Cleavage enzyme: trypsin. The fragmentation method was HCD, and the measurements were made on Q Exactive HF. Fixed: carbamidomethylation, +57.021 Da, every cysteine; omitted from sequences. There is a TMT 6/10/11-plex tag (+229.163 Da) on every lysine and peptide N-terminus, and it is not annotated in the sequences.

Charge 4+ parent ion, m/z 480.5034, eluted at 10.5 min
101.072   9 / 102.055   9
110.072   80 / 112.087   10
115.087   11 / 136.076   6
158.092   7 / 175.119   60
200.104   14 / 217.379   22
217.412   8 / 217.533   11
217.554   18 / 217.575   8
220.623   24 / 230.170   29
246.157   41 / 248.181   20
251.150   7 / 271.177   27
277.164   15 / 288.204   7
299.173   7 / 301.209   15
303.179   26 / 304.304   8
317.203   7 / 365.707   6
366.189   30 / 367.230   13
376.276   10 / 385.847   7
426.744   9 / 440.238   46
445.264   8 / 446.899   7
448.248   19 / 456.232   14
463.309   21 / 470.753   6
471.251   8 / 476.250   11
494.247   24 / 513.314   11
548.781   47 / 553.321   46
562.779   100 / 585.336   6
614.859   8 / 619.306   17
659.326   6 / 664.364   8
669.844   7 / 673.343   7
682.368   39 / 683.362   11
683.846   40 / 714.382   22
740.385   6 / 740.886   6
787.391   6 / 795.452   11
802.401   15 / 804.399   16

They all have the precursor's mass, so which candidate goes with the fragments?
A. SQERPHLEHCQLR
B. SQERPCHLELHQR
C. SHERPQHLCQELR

Select B (SQERPCHLELHQR). Matches among the b and y ions: 6 for A, 17 for B and 3 for C.

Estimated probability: 0.99
Assignments: 562.78: b7 2+, 110.07: immonium H, 175.12: y1, 553.32: y4, 440.24: y3, 683.85: b9 2+, 682.37: y5, 230.17: cleaved tag, 303.18: y2, 494.25: b6 2+, 220.62: y3 2+, 277.16: y4 2+, 456.23: b9 3+, 795.45: y6, 476.25: parent-NH3 4+, 112.09: immonium R-NH3, 101.07: immonium Q, 102.06: immonium E, 445.26: b2, 664.36: y5-H2O, 673.34: y10 2+, 158.09: y1-NH3, 251.15: int. HL, 317.20: b1, 740.89: b10 2+ isotope, 365.71: b4 2+, 740.39: b10 2+